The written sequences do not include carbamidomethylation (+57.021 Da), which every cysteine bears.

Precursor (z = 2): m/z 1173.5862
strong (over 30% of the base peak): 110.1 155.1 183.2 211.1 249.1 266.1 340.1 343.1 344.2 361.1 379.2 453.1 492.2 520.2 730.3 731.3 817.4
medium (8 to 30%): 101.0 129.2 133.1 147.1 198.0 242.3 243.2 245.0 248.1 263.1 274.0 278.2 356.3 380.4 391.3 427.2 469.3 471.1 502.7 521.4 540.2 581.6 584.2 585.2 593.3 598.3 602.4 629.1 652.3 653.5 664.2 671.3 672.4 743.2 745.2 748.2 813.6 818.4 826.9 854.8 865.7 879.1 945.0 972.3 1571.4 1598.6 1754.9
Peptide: HQILTCQDFLCLSPLELMK (confidence 99%)
Modifications: only the fixed ones | Error: -0.1 ppm | Neutral mass: 2345.158 Da | Stretches of unproven order: H1-Q2, C6-F9, L10-L12, P14-L15
Peak annotations: 147.1 -> y1 | 248.1 -> b2-H2O | 249.1 -> b2-NH3 | 266.1 -> b2 | 278.2 -> y2 | 379.2 -> b3 | 380.4 -> b3 13C | 391.3 -> y3 | 492.2 -> b4 | 520.2 -> y4 | 593.3 -> b5 | 602.4 -> y10^2 | 730.3 -> y6 | 817.4 -> y7 | 818.4 -> y7 13C

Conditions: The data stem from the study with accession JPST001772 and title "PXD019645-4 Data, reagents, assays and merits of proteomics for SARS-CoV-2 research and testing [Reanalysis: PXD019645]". Proteins were proteolysed with trypsin. Spectra were acquired on Orbitrap Fusion Lumos. Fragments were measured at unit resolution, so match them within 0.5 m/z.